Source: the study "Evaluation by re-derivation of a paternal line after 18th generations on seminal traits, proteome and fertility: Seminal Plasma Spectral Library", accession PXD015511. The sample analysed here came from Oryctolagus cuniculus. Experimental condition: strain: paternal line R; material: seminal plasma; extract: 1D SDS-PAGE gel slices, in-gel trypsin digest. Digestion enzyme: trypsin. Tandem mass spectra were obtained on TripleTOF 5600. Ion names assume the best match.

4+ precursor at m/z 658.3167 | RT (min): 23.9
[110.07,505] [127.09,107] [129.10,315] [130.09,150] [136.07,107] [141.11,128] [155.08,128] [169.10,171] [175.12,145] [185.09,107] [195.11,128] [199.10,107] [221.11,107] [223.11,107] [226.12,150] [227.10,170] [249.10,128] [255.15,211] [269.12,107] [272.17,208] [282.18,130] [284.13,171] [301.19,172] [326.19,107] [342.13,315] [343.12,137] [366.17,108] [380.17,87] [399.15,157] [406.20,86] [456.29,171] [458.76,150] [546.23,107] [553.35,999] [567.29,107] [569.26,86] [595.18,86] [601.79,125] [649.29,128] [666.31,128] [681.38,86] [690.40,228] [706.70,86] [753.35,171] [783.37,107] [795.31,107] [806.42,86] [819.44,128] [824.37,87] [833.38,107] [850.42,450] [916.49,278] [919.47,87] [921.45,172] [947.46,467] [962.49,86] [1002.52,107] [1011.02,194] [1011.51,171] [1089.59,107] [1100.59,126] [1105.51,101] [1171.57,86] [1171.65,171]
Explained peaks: {"110.07": "Imm-H", "175.12": "y(1)", "255.15": "y(2)-NH3", "272.17": "y(2)", "282.18": "int(PAL)", "342.13": "int(PED)", "399.15": "int(GPED)", "456.29": "y(4)", "458.76": "y(8) 2+", "553.35": "y(5)", "567.29": "int(PSPER)", "690.40": "y(6)", "706.70": "y(20) 3+", "819.44": "y(7)", "916.49": "y(8)", "962.49": "y(18) 2+", "1011.02": "y(19) 2+", "1100.59": "y(10)"}
Likeliest peptide: GGGPEDPPSPERPADAPSPEHPALPR
Confidence in the match: high
Not ruled out: -
Modified residues: none
Formula: C113H172N34O39
Mass error: -5.5 ppm
Taxon: Oryctolagus cuniculus
Measured neutral mass: 2629.238 Da
Order not fixed by the main ion series: G1-D6, S9-A16, P17-S18, A23-L24